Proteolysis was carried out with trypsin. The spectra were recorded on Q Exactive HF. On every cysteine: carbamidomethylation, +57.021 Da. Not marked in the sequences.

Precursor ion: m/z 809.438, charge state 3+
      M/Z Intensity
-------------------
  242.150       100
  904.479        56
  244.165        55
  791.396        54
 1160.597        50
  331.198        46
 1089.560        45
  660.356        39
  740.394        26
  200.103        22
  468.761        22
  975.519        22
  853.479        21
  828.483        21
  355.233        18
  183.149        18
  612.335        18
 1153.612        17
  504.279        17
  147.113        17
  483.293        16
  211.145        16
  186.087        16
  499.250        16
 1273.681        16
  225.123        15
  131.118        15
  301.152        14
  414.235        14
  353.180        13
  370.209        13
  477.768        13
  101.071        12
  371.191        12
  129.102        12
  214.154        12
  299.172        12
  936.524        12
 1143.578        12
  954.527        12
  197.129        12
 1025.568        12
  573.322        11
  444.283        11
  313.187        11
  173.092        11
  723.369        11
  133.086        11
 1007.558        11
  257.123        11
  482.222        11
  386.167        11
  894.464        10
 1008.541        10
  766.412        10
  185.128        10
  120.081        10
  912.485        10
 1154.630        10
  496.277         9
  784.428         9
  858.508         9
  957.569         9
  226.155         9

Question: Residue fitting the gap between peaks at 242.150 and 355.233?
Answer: Observed 113.083, residue mass 113.084, matched to leucine or isoleucine (L/I).

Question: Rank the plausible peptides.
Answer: {"LQIQEQLTAQIANALMSELSPK": "very high"}

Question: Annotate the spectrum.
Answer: 147.113 is y1, 244.165 is y2, 331.198 is y3, 444.283 is y4, 573.322 is y5, 660.356 is y6, 791.396 is y7, 904.479 is y8, 975.519 is y9, 1089.560 is y10, 1160.597 is y11, 1273.681 is y12, 242.150 is b2, 355.233 is b3, 483.293 is b4, 612.335 is b5, 740.394 is b6, 853.479 is b7, 954.527 is b8, 1025.568 is b9, 1153.612 is b10, 129.102 is y1-H2O, 226.155 is y2-H2O, 313.187 is y3-H2O, 1143.578 is y11-NH3, 225.123 is b2-NH3, 723.369 is b6-NH3, 1007.558 is b9-H2O, 1008.541 is b9-NH3, 214.154 is a2, 173.092 is int. TA, 185.128 is int. IA, 186.087 is int. AN, 200.103 is int. AQ, 257.123 is int. ANA, 299.172 is int. IAN, 301.152 is int. TAQ, 353.180 is int. IQE-H2O, 370.209 is int. QIQ, 371.191 is int. IQE, 386.167 is int. QEQ, 414.235 is int. QLTA, 499.250 is int. QIQE, 101.071 is Q immonium